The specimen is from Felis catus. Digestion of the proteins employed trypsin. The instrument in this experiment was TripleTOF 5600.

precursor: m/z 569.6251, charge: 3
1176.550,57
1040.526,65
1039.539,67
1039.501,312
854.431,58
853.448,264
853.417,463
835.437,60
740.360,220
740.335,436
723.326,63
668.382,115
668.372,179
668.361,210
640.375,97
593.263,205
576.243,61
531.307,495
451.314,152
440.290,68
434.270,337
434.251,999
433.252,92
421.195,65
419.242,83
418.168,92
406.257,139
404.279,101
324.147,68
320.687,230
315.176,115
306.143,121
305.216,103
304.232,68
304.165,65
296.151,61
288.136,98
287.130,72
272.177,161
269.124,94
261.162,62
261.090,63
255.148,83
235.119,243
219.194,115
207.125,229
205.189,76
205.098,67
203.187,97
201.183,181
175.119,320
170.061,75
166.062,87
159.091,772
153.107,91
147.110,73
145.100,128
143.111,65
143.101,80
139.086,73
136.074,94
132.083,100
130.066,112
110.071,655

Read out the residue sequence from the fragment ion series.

Since the precursor at m/z 569.6251 has charge 3+, its neutral mass is 1705.853 Da.

y ladder, read from the C-terminal end, beginning with water plus a proton (19.018):
y1 175.119: +156.101 = R
y2 304.165: +129.046 = E
y 593.263: +289.098 = a stretch of undetermined residues
y 740.335: +147.072 = F
y 853.417: +113.082 = L/I
y 1039.501: +186.084 = W
y 1176.550: +137.049 = H
MH+ exceeds the last y ion by 530.31, corresponding to possibly E + P, after taking off the terminal +304.21

b ions: N-terminus first, starting mass one proton (1.007):
b1 434.251: +433.244 = E with the terminal +304.21
b2 531.307: +97.056 = P
b3 668.372: +137.065 = H

The steps fix (+304.21)-EPHWLF{289.098}ER, where a mass stands for residues that they leave open. I and L are not distinguished.

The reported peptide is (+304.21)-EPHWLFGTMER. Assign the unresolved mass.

GTM weighs 289.110, for the gap of 289.098.
The whole peptide comes to 1705.855 Da, against 1705.853 measured.

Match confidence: 99%
Annotated peaks: 110.071 (immonium H), 159.091 (immonium W), 175.119 (y1), 207.125 (internal PH-28), 235.119 (internal PH), 261.090 (internal ME), 287.130 (y2-17), 288.136 (y5-18(2+)), 304.165 (y2), 306.143 (internal FGT), 406.257 (a1), 418.168 (y3-17), 421.195 (internal PHW), 434.251 (b1), 531.307 (b2), 576.243 (y5-17), 593.263 (y5), 640.375 (a3), 668.372 (b3), 723.326 (y6-17), 740.335 (y6), 853.417 (y7), 854.431 (b4), 1039.501 (y8), 1176.550 (y9)